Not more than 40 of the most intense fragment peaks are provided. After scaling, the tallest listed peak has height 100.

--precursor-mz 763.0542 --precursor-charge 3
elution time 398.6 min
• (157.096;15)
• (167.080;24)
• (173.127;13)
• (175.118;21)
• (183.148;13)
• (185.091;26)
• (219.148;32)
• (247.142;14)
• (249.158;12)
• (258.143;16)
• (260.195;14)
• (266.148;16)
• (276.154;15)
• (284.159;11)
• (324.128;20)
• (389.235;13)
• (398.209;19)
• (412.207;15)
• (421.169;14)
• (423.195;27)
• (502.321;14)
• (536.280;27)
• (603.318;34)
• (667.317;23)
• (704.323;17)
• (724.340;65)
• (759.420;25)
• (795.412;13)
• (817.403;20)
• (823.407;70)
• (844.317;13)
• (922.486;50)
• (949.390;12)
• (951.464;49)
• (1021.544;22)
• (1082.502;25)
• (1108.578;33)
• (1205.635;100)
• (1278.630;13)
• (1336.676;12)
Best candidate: EGHVIMGVQMPSVYEQIIEK
How sure: strong
Other contenders: none found
Modified residues: none
Elemental formula: C101H163N25O31S2
Neutral mass: 2286.141 Da
Order not fixed by the main ion series: E1-H3, E15-Q16, E19-K20
Annotated peaks:
276.15  y2
389.24  y3
502.32  y4
759.42  y6
922.49  y7
1021.54  y8
1108.58  y9
1205.64  y10
603.32  y10^2
1336.68  y11
324.13  b3
423.20  b4
536.28  b5
667.32  b6
724.34  b7
823.41  b8
412.21  b8^2
951.46  b9
1082.50  b10
258.14  y2-H2O
795.41  a8
157.10  internal GV
167.08  internal PS-H2O
185.09  internal PS
266.15  internal PSV-H2O
284.16  internal PSV
421.17  internal YEQ
704.32  internal PSVYEQ

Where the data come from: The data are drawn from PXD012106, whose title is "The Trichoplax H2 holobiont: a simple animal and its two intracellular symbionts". Source species: Trichoplax sp. H2. Recorded for this sample: material: whole animals. Protease used: trypsin. Acquisition: HCD on Q Exactive.